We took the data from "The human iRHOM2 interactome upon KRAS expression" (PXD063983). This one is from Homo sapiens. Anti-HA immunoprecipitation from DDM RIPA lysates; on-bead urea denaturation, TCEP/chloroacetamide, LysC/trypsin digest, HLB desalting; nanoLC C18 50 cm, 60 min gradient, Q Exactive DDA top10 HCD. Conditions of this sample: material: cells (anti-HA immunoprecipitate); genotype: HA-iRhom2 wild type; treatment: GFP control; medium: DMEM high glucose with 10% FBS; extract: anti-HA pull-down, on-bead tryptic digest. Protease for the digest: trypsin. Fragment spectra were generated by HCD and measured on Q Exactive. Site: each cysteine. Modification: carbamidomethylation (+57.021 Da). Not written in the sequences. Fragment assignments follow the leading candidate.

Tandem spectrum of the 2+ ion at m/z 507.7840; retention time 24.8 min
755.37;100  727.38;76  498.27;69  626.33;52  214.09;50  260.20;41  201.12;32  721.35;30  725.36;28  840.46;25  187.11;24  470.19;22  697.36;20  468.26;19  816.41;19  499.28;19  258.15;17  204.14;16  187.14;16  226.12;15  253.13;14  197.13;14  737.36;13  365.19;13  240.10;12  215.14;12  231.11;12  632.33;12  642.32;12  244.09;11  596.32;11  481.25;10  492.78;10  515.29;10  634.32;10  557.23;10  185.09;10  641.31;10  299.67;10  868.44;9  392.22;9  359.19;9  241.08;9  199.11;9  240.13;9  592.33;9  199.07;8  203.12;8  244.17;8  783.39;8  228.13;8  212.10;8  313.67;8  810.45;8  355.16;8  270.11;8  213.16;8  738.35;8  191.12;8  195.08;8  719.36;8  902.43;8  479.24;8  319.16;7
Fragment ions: 260.20 y2 +LK | 632.33 y5 +DQE | 498.27 b4 | 626.33 b5 +Q | 313.67 b5 2+ | 755.37 b6 +E | 868.44 b7 +L | 499.28 y4-H2O | 253.13 b2-NH3 | 481.25 b4-NH3 | 737.36 b6-H2O | 738.35 b6-NH3 | 727.38 a6 | 840.46 a7
Likeliest peptide: (+26.02)-SRLDQELK [fairly confident, 85%] / other [doubtful, 15%]
Modifications: an acetaldehyde adduct on the N-terminus
Theoretical neutral mass: 1013.5506 Da
Mass error: +2.8 ppm
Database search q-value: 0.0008
Precursor neutral mass: 1013.553 Da
Residues whose order the peaks leave open: S1-L3